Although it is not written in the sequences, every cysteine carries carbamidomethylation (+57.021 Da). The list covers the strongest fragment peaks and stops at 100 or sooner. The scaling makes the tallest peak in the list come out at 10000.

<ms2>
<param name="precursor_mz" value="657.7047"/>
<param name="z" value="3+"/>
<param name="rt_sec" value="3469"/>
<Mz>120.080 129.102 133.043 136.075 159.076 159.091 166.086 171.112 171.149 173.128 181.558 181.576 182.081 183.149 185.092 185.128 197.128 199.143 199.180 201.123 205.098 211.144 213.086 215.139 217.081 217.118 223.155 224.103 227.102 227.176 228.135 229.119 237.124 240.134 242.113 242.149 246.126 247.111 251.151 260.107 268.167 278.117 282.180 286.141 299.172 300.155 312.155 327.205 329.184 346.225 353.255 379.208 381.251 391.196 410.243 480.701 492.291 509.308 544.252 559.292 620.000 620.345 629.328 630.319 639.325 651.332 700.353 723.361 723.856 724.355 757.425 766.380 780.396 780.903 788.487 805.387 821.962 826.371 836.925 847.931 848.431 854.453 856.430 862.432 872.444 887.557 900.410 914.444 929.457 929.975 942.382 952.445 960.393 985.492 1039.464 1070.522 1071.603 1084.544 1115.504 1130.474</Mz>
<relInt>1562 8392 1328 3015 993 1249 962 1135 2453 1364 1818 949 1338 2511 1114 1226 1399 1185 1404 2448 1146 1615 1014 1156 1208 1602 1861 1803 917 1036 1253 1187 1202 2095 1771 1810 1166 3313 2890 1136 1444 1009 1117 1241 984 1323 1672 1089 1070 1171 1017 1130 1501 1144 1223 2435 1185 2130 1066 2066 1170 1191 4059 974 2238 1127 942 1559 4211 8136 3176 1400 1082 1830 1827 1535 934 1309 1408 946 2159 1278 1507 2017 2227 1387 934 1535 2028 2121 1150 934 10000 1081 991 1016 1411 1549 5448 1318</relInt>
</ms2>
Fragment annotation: y7 788.487 | y8 +V 887.557 | y14++ 757.425 | b2 +IS 201.123 | b8 914.444 | b9 +A 985.492 | b10 +V 1084.544 | y2-H2O 171.112 | b3-H2O 312.155 | a2 173.128
Proposed peptide: ISEKPETEAVVKEKLTGL 90%
Elemental formula: C87H151N21O30 | Calculated monoisotopic mass: 1970.0936 Da | Error: -0.7 ppm | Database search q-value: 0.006 | Neutral mass: 1970.092 Da | Stretches of unproven order: I1-S2, E3-K4, P5-E8, K12-L18

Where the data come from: Source organism: Homo sapiens. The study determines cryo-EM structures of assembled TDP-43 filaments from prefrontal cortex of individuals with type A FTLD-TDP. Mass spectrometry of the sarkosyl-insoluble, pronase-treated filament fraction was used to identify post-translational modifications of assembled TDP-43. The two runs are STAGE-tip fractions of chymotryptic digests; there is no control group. Digestion: chymotrypsin. Run on Orbitrap Eclipse, fragmented with HCD.